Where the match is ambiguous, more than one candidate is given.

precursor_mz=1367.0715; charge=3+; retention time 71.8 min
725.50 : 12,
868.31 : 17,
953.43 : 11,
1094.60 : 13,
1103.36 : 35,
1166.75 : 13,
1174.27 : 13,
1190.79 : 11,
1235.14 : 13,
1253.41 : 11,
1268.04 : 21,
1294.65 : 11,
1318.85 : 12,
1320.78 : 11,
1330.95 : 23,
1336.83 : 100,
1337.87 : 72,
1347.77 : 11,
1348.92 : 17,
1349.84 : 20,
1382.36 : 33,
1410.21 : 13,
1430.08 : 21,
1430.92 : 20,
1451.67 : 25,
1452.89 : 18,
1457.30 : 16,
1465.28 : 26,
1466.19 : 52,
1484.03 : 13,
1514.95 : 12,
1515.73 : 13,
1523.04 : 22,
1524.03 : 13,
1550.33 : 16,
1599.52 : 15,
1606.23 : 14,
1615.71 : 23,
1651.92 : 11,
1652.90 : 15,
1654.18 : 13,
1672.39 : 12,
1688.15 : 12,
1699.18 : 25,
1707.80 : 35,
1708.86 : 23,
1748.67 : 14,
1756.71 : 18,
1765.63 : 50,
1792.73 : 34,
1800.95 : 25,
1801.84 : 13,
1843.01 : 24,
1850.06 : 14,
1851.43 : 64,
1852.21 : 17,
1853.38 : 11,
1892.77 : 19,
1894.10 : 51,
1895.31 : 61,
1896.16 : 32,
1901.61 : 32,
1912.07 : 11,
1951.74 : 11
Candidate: ALIVTADANEAVALSARNIPGVTVVEAN(+0.98)GINVLDVVNHEK at M+2
Confidence: about even
Alternative assignments: -
Explained peaks:
| m/z | ion |
|---|---|
| 725.50 | y6 |
| 953.43 | y8 |
| 1166.75 | y10 |
| 1174.27 | b24^2 |
| 1294.65 | y24^2 |
| 1318.85 | y12-H2O |
| 1336.83 | y12 |
| 1337.87 | y12 isotope |
| 1410.21 | b29^2 |
| 1430.08 | y27^2 |
| 1451.67 | y13 |
| 1465.28 | y28^2 |
| 1466.19 | b30^2 |
| 1523.04 | y14 |
| 1524.03 | y14 isotope |
| 1550.33 | y30^2 |
| 1651.92 | y15 |
| 1707.80 | y33^2 |
| 1843.01 | b37^2 |
| 1850.06 | y17 |
| 1851.43 | y36^2 |
| 1894.10 | b19 |

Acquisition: Sampled organism(s): Bacillus subtilis subsp. subtilis str. 168. Sample conditions: strain: 168 trp+; material: cells (intracellular proteins); extract: Lys-C digest; method: LTQ Orbitrap Elite, CID. The technique used to fragment the peptides was CID. Low-resolution MS/MS; allow 0.5 m/z on fragment masses.